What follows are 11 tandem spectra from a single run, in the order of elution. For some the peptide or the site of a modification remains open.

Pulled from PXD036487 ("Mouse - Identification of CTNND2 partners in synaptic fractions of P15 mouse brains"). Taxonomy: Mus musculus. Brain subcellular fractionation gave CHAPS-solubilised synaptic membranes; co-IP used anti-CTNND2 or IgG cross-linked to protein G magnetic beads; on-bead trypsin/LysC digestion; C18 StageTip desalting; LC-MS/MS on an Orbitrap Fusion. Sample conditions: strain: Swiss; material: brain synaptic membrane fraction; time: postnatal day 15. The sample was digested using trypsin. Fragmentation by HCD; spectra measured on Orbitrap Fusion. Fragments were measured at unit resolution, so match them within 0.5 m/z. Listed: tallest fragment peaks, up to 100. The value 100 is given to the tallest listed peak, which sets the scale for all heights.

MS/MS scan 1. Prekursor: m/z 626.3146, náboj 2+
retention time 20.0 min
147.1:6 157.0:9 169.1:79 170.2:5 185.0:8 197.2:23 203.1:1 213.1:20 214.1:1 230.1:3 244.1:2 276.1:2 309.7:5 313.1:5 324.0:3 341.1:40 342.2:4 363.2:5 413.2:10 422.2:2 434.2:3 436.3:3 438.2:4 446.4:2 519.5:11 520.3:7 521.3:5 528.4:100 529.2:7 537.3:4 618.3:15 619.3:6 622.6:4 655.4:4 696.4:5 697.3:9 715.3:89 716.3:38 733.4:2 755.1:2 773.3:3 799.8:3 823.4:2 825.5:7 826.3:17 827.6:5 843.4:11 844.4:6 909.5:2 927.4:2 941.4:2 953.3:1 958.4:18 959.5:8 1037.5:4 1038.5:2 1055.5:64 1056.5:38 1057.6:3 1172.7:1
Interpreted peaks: y1+ +K 147.1; y3+ +SE 363.2; y4+ +A 434.2; y5+ +S 521.3; y6+ +P 618.3; y6++ 309.7; y7+ +P 715.3; y8+ +Q 843.4; y8++ 422.2; y9+ +D 958.4; y10+ +P 1055.5; y10++ 528.4; b2+ +PV 197.2; b5+ +PDQ 537.3; y7-H2O+ 697.3; y8-H2O+ 825.5; y8-NH3+ 826.3; y8-H2O++ 413.2; y9-NH3+ 941.4; y10-H2O+ 1037.5; y10-H2O++ 519.5; a2+ 169.1; y6+ iso1 619.3; y7+ iso1 716.3; y8+ iso1 844.4; y9+ iso1 959.5; y10+ iso1 1056.5
Putative peptide: PVPDQPPSASEK 0.99
Share of listed intensity explained: 78%; Bonds covered: 9 of 11; Source protein: Catenin delta-2 (Ctnnd2, O35927); Cleavage: one end was not made by the enzyme

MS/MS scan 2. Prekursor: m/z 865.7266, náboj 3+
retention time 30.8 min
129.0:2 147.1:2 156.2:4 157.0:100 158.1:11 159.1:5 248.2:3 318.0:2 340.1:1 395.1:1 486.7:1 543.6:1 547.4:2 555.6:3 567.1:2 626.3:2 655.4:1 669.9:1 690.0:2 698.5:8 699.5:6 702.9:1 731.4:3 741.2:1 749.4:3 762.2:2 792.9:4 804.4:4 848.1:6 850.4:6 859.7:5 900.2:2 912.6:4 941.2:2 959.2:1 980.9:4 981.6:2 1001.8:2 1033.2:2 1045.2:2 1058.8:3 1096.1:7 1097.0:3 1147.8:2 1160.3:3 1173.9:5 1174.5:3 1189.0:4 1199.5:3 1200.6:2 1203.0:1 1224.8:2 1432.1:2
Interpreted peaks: y1+ +K 147.1; y2+ +T 248.2; y11++ 698.5; y13++ +PD 804.4; y14++ +S 848.1; y17++ +EHK 1045.2; y19+++ +WT 792.9; b10+ 1199.5; precursor-H2O+++ 859.7; b10+ iso1 1200.6
Putative peptide: SMWTEHKSPDGRTYYYNTETK with an M+1 precursor 0.98
Share of listed intensity explained: 15%; Bonds covered: 7 of 20; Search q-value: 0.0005; Source protein: Pre-mRNA-processing factor 40 homolog A (Prpf40a, Q9R1C7)

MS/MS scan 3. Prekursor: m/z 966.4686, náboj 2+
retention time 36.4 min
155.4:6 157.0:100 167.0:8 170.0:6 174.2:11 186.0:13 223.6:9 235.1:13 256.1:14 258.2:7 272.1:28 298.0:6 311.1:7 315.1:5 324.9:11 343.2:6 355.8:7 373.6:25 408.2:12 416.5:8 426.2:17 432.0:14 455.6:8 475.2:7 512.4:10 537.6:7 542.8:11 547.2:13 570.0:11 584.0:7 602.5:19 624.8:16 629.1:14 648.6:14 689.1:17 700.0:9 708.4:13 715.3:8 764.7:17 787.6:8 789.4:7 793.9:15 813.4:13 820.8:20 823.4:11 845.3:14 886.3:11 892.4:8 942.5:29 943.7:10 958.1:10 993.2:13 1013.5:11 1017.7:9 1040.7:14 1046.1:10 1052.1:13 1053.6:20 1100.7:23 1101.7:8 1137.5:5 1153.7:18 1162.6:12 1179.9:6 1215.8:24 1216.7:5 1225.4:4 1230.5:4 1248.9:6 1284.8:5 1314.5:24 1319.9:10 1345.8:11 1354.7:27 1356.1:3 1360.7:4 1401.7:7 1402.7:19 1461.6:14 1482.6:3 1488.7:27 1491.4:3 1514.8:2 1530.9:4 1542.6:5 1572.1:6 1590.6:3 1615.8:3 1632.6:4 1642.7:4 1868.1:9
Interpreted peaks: y2+ +PR 272.1; y8+ 845.3; y9+ +P 942.5; y11+ +GT 1100.7; y13+ +VN[Deamidated] 1314.5; y14+ +S 1401.7; y15+ +S 1488.7; b3+ +SPA 256.1; b4+ +S 343.2; b2-H2O+ 167.0; b4-H2O+ 324.9; b5-H2O+ 426.2; b17-NH3+ 1542.6; b18-H2O+ 1642.7; a2+ 157.0; a4+ 315.1; y9+ iso1 943.7; y11+ iso1 1101.7
Putative peptide: SPASTSSVN[Deamidated]GTPGSQLSTPR 0.95
Share of listed intensity explained: 31%; Bonds covered: 9 of 19; Source protein: Serine/threonine-protein kinase DCLK1 (Dclk1, Q9JLM8)

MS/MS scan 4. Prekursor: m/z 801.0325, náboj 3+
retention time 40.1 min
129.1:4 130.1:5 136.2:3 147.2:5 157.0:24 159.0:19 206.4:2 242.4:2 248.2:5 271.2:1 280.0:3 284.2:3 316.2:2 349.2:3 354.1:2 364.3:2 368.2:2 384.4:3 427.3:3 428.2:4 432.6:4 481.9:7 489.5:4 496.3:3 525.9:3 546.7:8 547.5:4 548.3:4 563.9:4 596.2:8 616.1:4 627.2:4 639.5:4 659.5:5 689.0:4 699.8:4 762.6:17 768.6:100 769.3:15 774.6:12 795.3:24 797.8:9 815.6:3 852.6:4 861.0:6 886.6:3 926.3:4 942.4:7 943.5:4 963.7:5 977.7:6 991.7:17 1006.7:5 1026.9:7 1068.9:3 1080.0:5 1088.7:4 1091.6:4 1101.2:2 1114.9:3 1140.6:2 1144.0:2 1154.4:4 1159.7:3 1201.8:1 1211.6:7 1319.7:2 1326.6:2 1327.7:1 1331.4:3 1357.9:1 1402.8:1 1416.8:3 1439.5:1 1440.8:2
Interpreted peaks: y1+ +K 147.2; y2+ +T 248.2; y3+ +T 349.2; y12+ 1211.6; y13+ +D 1326.6; b7++ 481.9; b17++ 991.7; b18++ +A 1026.9; b8-H3PO4+ 977.7; b8-H3PO4++ 489.5; b9-H3PO4++ 546.7; b16-H3PO4++ 861.0; precursor-H2O+++ 795.3; Y immonium 136.2; y13+ iso1 1327.7
Putative peptide: RYT[Phospho]MSRSLDGEVGTGQYATTK 0.55; RYTMS[Phospho]RSLDGEVGTGQYATTK 0.25; RYTMSRS[Phospho]LDGEVGTGQYATTK 0.15
The peaks do not settle the modification site.

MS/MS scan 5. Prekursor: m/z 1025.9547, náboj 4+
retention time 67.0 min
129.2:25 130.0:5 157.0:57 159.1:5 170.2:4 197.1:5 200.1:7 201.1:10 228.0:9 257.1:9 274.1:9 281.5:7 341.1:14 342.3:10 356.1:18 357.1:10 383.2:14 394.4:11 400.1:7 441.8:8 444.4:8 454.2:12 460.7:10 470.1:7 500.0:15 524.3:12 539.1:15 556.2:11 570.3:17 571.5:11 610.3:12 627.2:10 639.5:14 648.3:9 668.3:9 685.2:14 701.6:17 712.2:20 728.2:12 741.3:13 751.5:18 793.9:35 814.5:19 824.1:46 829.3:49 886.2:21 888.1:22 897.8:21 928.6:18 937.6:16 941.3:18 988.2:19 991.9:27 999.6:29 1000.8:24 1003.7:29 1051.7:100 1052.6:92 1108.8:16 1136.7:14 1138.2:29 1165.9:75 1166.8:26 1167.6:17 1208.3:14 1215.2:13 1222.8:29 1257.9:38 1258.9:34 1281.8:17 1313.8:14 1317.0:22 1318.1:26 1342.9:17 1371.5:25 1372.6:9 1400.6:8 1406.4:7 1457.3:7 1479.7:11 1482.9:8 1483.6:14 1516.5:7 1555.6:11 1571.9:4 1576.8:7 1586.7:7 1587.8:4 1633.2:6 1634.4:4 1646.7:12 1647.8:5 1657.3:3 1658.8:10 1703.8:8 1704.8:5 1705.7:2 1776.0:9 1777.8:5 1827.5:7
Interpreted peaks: y3+ +HGK 341.1; y5+ +QT 570.3; y6+ +D 685.2; y7+ +E 814.5; y12+ 1371.5; y14++ +FQ[Deamidated] 824.1; y19++ 1051.7; y20++ +N 1108.8; y22++ +GG 1165.9; y23++ +L 1222.8; y24++ +A 1257.9; b2+ +VG 157.0; b3+ +A 228.0; b4+ +K 356.1; b14+ 1400.6; b16+ +GE 1586.7; b16++ 793.9; b17++ +A 829.3; b18++ +L 886.2; y6-NH3+ 668.3; y13-NH3+ 1483.6; a3+ 200.1; a7+ 610.3; a2+ or y1-H2O+ 129.2; y12+ iso1 1372.6
Putative peptide: VGAKGPQQDSDSDDGEALGGNPMVAGFQ[Deamidated]DDVDIEDQTHGK 0.40; VGAKGPQQDSDSDDGEALGGNPMVAGFQDDVDIEDQTHGK with an M+1 precursor 0.15; VGAKGPQQDSDSDDGEALGGN[Deamidated]PMVAGFQDDVDIEDQTHGK 0.15

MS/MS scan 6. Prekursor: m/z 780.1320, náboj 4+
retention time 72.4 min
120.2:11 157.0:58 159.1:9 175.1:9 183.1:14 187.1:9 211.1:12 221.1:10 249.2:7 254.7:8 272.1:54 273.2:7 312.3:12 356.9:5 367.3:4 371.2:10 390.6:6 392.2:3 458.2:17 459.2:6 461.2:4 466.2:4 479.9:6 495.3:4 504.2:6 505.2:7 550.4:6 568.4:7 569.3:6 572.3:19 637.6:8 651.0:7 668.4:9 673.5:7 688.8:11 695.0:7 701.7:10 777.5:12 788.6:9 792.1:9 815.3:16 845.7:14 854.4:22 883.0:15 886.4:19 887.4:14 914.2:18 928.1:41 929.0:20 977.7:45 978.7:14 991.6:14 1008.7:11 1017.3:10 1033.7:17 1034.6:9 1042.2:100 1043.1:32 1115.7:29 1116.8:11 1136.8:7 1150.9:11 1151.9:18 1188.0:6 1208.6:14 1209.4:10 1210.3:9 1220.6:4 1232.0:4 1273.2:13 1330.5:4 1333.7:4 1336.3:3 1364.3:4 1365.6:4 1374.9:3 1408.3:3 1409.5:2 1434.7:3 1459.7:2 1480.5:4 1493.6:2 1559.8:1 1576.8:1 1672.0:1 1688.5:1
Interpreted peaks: y1+ +R 175.1; y2+ +P 272.1; y3+ +V 371.2; y4+ +S 458.2; y5+ +N 572.3; y7+ +DQ 815.3; y8+ +A 886.4; b7+ 777.5; b9++ +ET 504.2; b10++ +Q 568.4; b12+ +PT 1333.7; b15++ +RFA 854.4; b16++ +F 928.1; b17++ +V 977.7; b18++ +E 1042.2; b19++ +F 1115.7; b20++ +A 1150.9; b21++ +D 1208.6; y1-H2O+ 157.0; y15-H2O++ 883.0; b24-H2O++ 1364.3; y4+ iso1 459.2; y8+ iso1 887.4
Putative peptide: FVRMAGDETQPTRFAFVEFADQNSVPR with an M+2 precursor 0.85; FVRMAGDETQPTRFAFVEFADQ[Deamidated]NSVPR with an M+1 precursor 0.10
A deamidated peptide is hard to tell from a heavier isotope of the unmodified one.
Share of listed intensity explained: 51%; Bonds covered: 16 of 26; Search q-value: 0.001; Source protein: Splicing regulatory glutamine/lysine-rich protein 1 (Srek1, Q8BZX4)

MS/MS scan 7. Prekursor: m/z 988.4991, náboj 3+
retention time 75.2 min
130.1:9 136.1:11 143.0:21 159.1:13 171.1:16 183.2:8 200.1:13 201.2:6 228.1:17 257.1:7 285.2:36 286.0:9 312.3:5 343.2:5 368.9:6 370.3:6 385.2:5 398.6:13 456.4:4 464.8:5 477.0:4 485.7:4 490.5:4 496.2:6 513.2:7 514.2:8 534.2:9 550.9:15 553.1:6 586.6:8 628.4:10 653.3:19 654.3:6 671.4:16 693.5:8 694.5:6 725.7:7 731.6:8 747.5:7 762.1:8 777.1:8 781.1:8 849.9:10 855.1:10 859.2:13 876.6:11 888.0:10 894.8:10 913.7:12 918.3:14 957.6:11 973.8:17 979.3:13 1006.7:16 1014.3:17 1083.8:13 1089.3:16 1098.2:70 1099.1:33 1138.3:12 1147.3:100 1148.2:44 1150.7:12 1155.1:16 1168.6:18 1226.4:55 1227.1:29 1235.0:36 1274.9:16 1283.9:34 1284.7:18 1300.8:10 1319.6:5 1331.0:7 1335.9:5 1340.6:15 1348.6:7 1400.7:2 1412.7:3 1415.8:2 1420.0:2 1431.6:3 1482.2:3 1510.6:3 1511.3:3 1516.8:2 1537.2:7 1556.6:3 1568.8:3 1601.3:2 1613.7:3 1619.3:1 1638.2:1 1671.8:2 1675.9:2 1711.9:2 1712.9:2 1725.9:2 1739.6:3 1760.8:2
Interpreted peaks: y5+ 628.4; y8+ +PSS[Phospho] 979.3; y8++ 490.5; y13++ 725.7; y19++ 1006.7; y22++ +PAL 1147.3; y24++ +GT 1226.4; y25++ +D 1283.9; y26++ +L 1340.6; b2+ +GL 171.1; b3+ +N 285.2; b5+ +LD 513.2; b7+ +GT 671.4; b18++ 849.9; y1-NH3+ 130.1; y2-H2O+ 228.1; y13-H2O+ 1431.6; y17-H3PO4+ 1725.9; y19-H3PO4++ 957.6; y20-H3PO4++ 1014.3; y22-H2O++ 1138.3; y25-H3PO4++ 1235.0; y25-H2O++ 1274.9; b5-NH3+ 496.2; b7-H2O+ 653.3; b19-H2O++ 876.6; a4+ 370.3; y6++ or b4+ 398.6; y22-H3PO4++ or y21++ 1098.2; b24++ or b25-H3PO4++ 1168.6
Putative peptide: GLNLDGTPALSTLGGFSPASKPSS[Phospho]PREVK 0.80; GLNLDGTPALSTLGGFSPASKPS[Phospho]SPREVK 0.10
The peaks do not settle the modification site.
Source protein: Cyclin-L1 (Ccnl1, Q52KE7)

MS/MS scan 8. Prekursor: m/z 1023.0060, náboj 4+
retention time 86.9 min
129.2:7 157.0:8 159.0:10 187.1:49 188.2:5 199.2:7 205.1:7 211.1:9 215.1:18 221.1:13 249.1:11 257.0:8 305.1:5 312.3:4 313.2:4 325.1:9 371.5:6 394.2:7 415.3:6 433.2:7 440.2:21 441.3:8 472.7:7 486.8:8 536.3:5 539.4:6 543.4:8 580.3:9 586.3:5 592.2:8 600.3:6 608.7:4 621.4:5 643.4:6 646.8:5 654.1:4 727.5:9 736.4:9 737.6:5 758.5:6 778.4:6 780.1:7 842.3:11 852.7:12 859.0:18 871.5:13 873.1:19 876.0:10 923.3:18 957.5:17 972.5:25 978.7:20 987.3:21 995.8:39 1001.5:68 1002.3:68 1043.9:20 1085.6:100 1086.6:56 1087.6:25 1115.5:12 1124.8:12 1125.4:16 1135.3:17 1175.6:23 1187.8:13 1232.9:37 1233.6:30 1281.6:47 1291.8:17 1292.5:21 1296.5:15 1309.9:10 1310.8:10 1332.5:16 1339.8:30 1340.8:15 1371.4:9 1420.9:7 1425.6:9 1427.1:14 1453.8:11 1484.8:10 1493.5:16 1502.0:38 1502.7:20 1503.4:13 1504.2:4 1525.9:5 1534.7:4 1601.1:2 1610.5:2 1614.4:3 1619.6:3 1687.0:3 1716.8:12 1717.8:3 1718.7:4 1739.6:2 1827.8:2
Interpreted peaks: y3+ +GTK 305.1; y4+ +Q 433.2; y5+ +F 580.3; y6+ +F 727.5; y7+ +D 842.3; y8+ +D 957.5; y10+ +SA 1115.5; y11++ +T 608.7; y15+ 1619.6; y16+ +P 1716.8; y16++ 859.0; y17++ +K 923.3; y18++ +Q 987.3; y19++ +L 1043.9; y20++ +Y 1125.4; y21++ +T 1175.6; y22++ +N 1232.9; y23++ +V 1281.6; y24++ +D 1339.8; y28++ 1502.0; y36+++ 1291.8; b2+ +TI 215.1; b6+ 586.3; b9+ +RMV 972.5; b9++ 486.8; b10+ +I 1085.6; b10++ 543.4; b13+ +PGG 1296.5; b19++ 1001.5; b24+++ 852.7; y1-H2O+ 129.2; b27-H2O++ 1427.1; b31-H2O++ 1614.4; a2+ 187.1; b10+ iso1 1086.6; y16+ iso1 1717.8
Putative peptide: TIEANGRMVIPGGIDVNTYLQKPSQGMTSADDFFQGTK with an M+2 precursor 0.95
Share of listed intensity explained: 53%; Bonds covered: 24 of 37; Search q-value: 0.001; Source protein: Dihydropyrimidinase-related protein 1 (Crmp1, P97427)

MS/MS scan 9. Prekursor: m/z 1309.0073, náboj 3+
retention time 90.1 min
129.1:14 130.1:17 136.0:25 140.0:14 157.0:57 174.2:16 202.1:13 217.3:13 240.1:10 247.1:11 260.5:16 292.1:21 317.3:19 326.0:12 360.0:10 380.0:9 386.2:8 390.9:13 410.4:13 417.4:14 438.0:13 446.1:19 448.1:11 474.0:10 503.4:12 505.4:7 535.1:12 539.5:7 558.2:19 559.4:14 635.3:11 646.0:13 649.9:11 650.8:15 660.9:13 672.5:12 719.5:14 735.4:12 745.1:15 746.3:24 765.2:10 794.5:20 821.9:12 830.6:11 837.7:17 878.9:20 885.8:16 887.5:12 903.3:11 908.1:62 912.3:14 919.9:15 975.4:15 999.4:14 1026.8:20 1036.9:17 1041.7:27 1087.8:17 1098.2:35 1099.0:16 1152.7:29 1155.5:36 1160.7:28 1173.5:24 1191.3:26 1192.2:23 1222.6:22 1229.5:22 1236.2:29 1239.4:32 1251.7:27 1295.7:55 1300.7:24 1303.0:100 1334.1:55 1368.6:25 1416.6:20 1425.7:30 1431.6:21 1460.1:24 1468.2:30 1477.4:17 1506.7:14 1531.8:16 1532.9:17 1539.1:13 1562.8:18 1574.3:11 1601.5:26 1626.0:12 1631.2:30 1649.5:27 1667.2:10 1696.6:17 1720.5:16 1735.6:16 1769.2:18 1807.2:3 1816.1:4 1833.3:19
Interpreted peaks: y3+ +GLK 317.3; y4+ +E 446.1; y6+ +II 672.5; y16++ 908.1; y27++ 1539.1; y29++ +PS 1631.2; y29+++ 1087.8; b6+ 535.1; b14+ 1431.6; b16++ +LE 837.7; b19++ +PEP 999.4; b22++ +IPL 1160.7; b26++ 1368.6; b27++ +D 1425.7; b29++ +SW 1562.8; y1-H2O+ 129.1; y1-NH3+ 130.1; b12-NH3+ 1173.5; b13-H2O+ 1300.7; y33+++ or b34+++ 1222.6; y33++ or b34++ 1833.3; precursor-H2O+++ 1303.0
Putative peptide: TASSSTEPSVSRQLLEPEPIPLSKEADSWEIIEGLK with an M+1 precursor 0.98
Share of listed intensity explained: 28%; Bonds covered: 14 of 35; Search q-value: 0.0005; Source protein: Oxysterol-binding protein-related protein 6 (Osbpl6, Q8BXR9)

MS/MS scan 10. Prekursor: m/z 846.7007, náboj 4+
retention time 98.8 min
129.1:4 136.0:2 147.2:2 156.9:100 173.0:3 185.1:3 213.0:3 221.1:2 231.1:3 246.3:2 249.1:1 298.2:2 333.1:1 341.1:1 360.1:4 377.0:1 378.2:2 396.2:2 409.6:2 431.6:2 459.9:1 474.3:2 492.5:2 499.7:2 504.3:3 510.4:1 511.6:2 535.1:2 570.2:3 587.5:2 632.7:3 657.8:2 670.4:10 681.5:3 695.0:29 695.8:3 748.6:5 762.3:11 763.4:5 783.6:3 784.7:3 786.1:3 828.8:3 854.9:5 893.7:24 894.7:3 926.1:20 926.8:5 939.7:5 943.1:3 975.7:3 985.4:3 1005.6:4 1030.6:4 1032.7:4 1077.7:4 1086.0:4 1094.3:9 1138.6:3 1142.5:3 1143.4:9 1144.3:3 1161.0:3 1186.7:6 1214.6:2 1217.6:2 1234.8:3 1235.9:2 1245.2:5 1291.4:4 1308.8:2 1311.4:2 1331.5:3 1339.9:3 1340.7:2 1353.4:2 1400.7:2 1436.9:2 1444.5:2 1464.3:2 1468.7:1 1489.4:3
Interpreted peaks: y1+ +K 147.2; y4+ +PLF 504.3; y15++ 854.9; y20++ 1094.3; y21++ +P 1143.4; y21+++ 762.3; y22++ +S 1186.7; y25+++ +PPL 893.7; b28++ 1489.4; y1-H2O+ 129.1; b2-H2O+ 231.1; a2+ 221.1; y26+++ or b18-H2O++ 926.1; Y immonium 136.0
Putative peptide: FTFPDPPPLSPPVLGLHGVTFGYEGQ[Deamidated]KPLFK 0.70; FTFPDPPPLSPPVLGLHGVTFGYEGQKPLFK with an M+1 precursor 0.25
A deamidated peptide is hard to tell from a heavier isotope of the unmodified one.
Source protein: ATP-binding cassette sub-family F member 1 (Abcf1, Q6P542)

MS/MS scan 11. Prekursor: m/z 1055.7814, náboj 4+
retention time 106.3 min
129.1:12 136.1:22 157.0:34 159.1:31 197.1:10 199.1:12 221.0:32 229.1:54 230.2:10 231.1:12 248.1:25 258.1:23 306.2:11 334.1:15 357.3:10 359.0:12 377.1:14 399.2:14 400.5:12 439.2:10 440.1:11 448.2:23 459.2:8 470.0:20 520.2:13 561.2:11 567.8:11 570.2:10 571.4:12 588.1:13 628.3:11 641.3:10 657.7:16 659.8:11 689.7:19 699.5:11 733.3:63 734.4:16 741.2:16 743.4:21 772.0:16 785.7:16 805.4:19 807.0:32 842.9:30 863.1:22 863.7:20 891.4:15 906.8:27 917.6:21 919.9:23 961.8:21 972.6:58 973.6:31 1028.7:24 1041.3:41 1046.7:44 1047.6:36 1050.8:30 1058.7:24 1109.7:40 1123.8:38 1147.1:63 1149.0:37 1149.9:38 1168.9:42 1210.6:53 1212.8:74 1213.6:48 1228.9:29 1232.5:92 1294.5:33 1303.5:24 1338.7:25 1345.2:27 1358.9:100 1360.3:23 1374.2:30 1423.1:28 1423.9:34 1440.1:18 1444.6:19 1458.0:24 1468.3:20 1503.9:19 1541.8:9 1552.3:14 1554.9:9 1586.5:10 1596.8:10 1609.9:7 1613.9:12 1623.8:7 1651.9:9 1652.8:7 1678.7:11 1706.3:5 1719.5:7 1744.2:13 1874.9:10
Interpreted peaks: y2+ +TK 248.1; y3+ +E 377.1; y4+ +A 448.2; y6+ +WV 733.3; y8+ +LA 917.6; y8++ 459.2; y9+ +E 1046.7; y11+ +DA 1232.5; y12+ +A 1303.5; b14+ 1541.8; b15++ +A 807.0; b19++ 1041.3; b21++ +SQ 1149.0; b22++ +Q 1212.8; b23++ +Y 1294.5; b24++ +E 1358.9; b25++ +Q 1423.1; b26+++ +A 972.6; y1-H2O+ 129.1; y2-NH3+ 231.1; a2+ 199.1; Y immonium 136.1; W immonium 159.1; y6+ iso1 734.4; y9+ iso1 1047.6
Putative peptide: LISDTVGQRVDEIDAAIQRSQQYEQAADAELAWVAETK with an M+2 precursor 0.95
Share of listed intensity explained: 37%; Bonds covered: 16 of 37; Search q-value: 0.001; Source protein: Microtubule-actin cross-linking factor 1, isoforms 6/7 (Macf1, Q69ZZ9)